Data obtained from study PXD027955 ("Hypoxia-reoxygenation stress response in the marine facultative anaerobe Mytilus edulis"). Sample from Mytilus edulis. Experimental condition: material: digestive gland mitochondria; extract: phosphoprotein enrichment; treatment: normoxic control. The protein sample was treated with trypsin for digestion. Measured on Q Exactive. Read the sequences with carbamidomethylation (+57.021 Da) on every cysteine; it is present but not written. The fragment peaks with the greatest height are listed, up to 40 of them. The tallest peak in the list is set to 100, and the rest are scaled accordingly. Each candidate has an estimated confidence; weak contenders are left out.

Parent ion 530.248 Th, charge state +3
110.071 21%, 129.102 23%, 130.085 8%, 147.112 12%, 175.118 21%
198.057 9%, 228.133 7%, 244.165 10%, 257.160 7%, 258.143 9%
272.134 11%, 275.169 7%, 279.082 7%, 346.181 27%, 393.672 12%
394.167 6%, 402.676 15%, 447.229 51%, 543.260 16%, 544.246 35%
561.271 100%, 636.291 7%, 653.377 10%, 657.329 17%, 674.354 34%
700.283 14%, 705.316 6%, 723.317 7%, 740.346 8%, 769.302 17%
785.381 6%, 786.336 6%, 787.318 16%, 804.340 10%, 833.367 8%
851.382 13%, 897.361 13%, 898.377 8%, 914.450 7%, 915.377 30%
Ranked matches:
1. M(ox)MLHGGGSQLNTGNR [0.60]
2. MM(ox)LHGGGSQLNTGNR [0.35]
Positional isomers that this scan does not fully resolve.
Protein: Carnitine O-acetyltransferase (MEDL_67264, A0A8S3VE65); Protein positions: 254-268
Marked peaks (top candidate): y1 (175.118) | y3 (346.181) | y4 (447.229) | y5 (561.271) | y6 (674.354) | b2 (279.082) | b7 (700.283) | b8 (787.318) | b8^2 (394.167) | b9 (915.377) | y2-NH3 (272.134) | y5-H2O (543.260) | y5-NH3 (544.246) | y6-NH3 (657.329) | y7-NH3 (785.381) | b7-CH4SO (636.291) | b8-CH4SO (723.317) | b8-H2O (769.302) | b9-CH4SO (851.382) | b9-H2O (897.361) | LN internal (228.133) | imm. H (110.071)